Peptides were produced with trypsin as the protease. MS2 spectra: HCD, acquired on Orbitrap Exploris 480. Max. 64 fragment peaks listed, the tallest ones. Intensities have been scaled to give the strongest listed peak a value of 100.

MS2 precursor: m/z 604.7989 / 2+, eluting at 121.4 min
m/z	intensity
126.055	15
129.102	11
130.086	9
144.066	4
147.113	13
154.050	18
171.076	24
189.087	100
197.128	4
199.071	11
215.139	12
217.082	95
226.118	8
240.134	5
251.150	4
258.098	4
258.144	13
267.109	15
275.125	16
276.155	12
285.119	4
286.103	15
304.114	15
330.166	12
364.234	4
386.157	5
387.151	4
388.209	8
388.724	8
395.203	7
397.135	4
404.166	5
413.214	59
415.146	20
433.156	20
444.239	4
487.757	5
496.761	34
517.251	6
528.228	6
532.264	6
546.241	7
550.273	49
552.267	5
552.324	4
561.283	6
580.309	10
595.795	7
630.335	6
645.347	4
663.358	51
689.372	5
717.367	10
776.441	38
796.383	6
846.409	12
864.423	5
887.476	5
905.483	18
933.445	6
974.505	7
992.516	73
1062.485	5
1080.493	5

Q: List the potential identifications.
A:
* SESEILHHEK (0.99)

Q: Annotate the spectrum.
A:
m/z 129.102: y1-H2O
m/z 130.086: y1-NH3
m/z 147.113: y1
m/z 189.087: a2
m/z 199.071: b2-H2O
m/z 217.082: b2
m/z 251.150: internal LH
m/z 258.144: y2-H2O
m/z 267.109: internal HE
m/z 275.125: internal HH
m/z 276.155: y2
m/z 286.103: b3-H2O
m/z 304.114: b3
m/z 330.166: internal SEI
m/z 364.234: internal ILH
m/z 386.157: internal HHE-H2O
m/z 388.209: internal LHH
m/z 388.724: y6++
m/z 395.203: y3-H2O
m/z 404.166: internal HHE
m/z 413.214: y3
m/z 415.146: b4-H2O
m/z 433.156: b4
m/z 444.239: y7-H2O++
m/z 487.757: y8-H2O++
m/z 496.761: y8++
m/z 517.251: internal LHHE
m/z 528.228: b5-H2O
m/z 532.264: y4-H2O
m/z 546.241: b5
m/z 550.273: y4
m/z 561.283: y9++
m/z 595.795: precursor-H2O++
m/z 645.347: y5-H2O
m/z 663.358: y5
m/z 776.441: y6
m/z 796.383: b7
m/z 887.476: y7-H2O
m/z 905.483: y7
m/z 933.445: b8
m/z 974.505: y8-H2O
m/z 992.516: y8
m/z 1062.485: b9

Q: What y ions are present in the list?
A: y1, y2, y3, y4, y5, y6, y7, y8 and y9.